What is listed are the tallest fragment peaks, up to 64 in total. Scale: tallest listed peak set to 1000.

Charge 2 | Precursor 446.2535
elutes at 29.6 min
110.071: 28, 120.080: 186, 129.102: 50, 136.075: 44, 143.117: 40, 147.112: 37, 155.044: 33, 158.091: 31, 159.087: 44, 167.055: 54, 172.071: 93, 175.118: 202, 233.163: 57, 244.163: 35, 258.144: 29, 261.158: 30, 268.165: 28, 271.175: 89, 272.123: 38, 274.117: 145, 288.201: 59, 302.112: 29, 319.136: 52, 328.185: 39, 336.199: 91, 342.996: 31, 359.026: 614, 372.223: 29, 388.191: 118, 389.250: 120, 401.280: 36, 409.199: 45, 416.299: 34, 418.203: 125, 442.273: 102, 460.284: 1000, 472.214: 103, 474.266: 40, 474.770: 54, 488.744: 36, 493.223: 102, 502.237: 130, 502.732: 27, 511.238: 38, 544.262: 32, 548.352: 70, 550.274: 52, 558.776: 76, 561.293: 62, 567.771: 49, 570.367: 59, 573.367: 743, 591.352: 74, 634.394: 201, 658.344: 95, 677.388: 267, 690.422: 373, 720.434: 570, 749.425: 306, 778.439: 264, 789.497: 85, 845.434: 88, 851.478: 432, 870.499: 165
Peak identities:
m/z 120.080: imm F
m/z 155.044: b2-NH3
m/z 158.091: y1-NH3
m/z 172.071: b2
m/z 175.118: y1
m/z 271.175: y2-NH3
m/z 288.201: y2
m/z 302.112: b3-NH3
m/z 319.136: b3
m/z 372.223: y3-NH3
m/z 389.250: y3
m/z 442.273: y4-H2O
m/z 460.284: y4
m/z 573.367: y5
m/z 720.434: y6
Peptide call: GNFLATLR - 99%
Molecular formula: C40H66N12O11 | Monoisotopic mass: 890.4974 Da | Source protein: NLE domain-containing protein (PPAR00522_LOCUS13612, A0A7S0YIW1) | Measured neutral mass: 890.492 Da | Stretches of unproven order: G1-N2

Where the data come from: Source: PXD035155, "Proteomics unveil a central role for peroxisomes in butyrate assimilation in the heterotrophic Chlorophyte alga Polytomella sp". The sample originates from Polytomella sp. SAG 198.80. Conditions of this sample: strain: SAG 198.80; material: cells; medium: HAP medium with acetate (1 gC/L); time: exponential growth phase. The digesting enzyme was trypsin. The mass spectrometer used for acquisition was Q Exactive HF.